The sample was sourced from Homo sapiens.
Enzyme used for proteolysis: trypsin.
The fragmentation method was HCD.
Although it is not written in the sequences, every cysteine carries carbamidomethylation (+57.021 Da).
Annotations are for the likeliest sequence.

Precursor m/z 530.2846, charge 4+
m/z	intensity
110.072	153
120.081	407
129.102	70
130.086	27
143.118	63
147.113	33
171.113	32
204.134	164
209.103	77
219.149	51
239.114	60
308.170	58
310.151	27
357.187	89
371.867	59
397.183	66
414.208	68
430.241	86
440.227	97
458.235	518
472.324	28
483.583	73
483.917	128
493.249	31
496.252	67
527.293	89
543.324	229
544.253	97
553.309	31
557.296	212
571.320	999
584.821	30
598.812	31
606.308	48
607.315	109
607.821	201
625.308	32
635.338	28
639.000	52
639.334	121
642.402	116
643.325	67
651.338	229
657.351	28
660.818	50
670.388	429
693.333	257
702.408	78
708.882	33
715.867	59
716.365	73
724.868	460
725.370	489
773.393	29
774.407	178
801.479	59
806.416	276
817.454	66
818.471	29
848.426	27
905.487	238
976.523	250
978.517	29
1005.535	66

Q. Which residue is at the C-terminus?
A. The residue is lysine (K).

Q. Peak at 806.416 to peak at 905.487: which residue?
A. Delta = 99.071; match: valine (V) (residue mass 99.068).

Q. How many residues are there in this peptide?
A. Residues: 19.

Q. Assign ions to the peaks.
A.
110.072: H immonium
120.081: F immonium
129.102: y_1-18
130.086: y_1-17
143.118: internal AV-28
147.113: y_1
171.113: internal AV
204.134: y_2
209.103: internal HA
239.114: internal TH
308.170: internal HAV
310.151: internal THA
357.187: b_3
371.867: y_10^3
397.183: internal STHA
430.241: a_4
440.227: b_4-18
458.235: b_4
483.583: y_13^3
483.917: y_13^3 iso1
543.324: a_5
553.309: b_5-18
557.296: y_10^2
571.320: b_5
598.812: b_11-17^2
606.308: y_5
607.315: b_11^2
607.821: y_11^2
639.000: b_17^3
651.338: y_12^2
670.388: b_6
693.333: y_6
715.867: y_13-18^2
716.365: y_13-17^2
724.868: y_13^2
725.370: y_13^2 iso1
774.407: y_14^2
806.416: y_7
817.454: b_7
905.487: y_8
976.523: y_9
1005.535: b_9

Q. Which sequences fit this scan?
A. RAETLVFSTHAVISMRDGK
Confidence in the match: secure, 99%
Also possible: n/a